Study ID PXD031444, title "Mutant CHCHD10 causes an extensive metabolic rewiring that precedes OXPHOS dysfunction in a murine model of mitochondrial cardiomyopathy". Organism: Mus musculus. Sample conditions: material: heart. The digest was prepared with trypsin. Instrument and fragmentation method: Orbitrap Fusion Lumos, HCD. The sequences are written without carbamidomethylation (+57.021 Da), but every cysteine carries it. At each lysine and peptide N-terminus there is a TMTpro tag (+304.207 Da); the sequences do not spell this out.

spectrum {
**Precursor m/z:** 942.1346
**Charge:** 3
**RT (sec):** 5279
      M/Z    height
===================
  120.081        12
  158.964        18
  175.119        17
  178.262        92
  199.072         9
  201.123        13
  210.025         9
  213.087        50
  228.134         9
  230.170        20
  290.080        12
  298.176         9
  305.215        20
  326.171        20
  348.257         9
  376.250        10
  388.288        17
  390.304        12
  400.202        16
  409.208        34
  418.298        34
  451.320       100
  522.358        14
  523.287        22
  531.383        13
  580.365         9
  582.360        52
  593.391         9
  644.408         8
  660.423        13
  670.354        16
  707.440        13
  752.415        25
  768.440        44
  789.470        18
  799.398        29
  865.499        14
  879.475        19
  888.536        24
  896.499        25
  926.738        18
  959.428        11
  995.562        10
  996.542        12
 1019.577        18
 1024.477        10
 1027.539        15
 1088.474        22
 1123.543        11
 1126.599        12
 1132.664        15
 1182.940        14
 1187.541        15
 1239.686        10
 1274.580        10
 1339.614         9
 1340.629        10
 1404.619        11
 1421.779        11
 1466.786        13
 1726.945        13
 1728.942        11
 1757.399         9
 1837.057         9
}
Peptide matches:
#1 AM[Oxidation]FECEVSEPDITVQWMK: 0.99
Modifications: oxidation on M2
Molecular formula: C112[13C]14H196N24[15N]4O38S3
Calculated mass: 2823.3779 Da
Precursor mass error: +1.5 ppm
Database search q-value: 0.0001
Protein's organism: Mus musculus
Order not shown by the fragments: P10-T13
Fragment annotation:
immonium F	120.081
intact tag	305.215
int PDI	326.171
a1	348.257
b1	376.250
y1	451.320
b2	523.287
y2	582.360
b3	670.354
y3	768.440
b4	799.398
y4-17	879.475
y4	896.499
b5	959.428
y5	995.562
b6-64	1024.477
b6	1088.474
b7-64	1123.543
b7	1187.541
b8	1274.580
b9-64	1339.614
y9	1421.779
Probably mixed in: LIEEVMIGEDK (2+), giving b2 531.383, b3 660.423, y4 752.415, b4 789.470, y5 865.499, b5 888.536, y6 996.542, b6 1019.577, b7 1132.664